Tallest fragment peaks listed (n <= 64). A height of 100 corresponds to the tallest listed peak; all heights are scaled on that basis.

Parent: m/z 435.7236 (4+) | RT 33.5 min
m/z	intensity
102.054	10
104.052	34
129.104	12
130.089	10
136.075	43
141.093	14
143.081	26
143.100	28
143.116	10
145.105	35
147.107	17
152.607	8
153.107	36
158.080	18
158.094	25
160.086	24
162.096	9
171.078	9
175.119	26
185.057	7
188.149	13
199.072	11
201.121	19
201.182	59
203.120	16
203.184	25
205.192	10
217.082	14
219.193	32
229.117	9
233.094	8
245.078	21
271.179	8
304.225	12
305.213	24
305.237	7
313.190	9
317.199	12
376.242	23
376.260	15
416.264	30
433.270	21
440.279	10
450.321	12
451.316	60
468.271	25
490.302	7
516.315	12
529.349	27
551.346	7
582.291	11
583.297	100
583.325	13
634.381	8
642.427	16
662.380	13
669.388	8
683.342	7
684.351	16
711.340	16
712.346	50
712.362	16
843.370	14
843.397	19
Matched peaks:
| m/z | ion |
|---|---|
| 451.316 | y1 +K[iTRAQ8plex] |
| 669.388 | y3 +SM |
| 468.271 | b1 +[iTRAQ8plex]-Y |
| 583.297 | b2 +D |
| 712.346 | b3 +E |
| 843.397 | b4 +M |
| 440.279 | a1 |
| 684.351 | a3 |
| 102.054 | imm(E) |
| 104.052 | imm(M) |
| 136.075 | imm(Y) |
| 305.213 | whole tag |
Putative peptide: [iTRAQ8plex]-YDEMVESMK[iTRAQ8plex]
Chance of being right: 0.99
Chemical formula: C61[13C]14H122N16[15N]2O24S2
Calculated monoisotopic mass: 1738.8731 Da
Backbone bonds with an ion: 6 of 8
Protein match: 14-3-3 protein epsilon (Ywhae, P62259)
Position in protein: 20-28
Organism: Mus musculus
Neutral mass: 1738.865 Da

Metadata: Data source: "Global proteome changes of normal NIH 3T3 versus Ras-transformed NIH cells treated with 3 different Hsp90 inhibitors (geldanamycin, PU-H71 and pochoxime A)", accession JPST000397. In terms of species, the sample is from Mus musculus. Recorded for this sample: material: cultured fibroblast cells; time: 24 h treatment; medium: DMEM with 10% fetal bovine serum; mixed in run: normal NIH-3T3 and Ras-transformed NIH-3T3 cells treated with vehicle (DMSO), geldanamycin, PU-H71 or pochoxime A. Digestion was done with trypsin. Tandem mass spectra were obtained on TripleTOF 5600.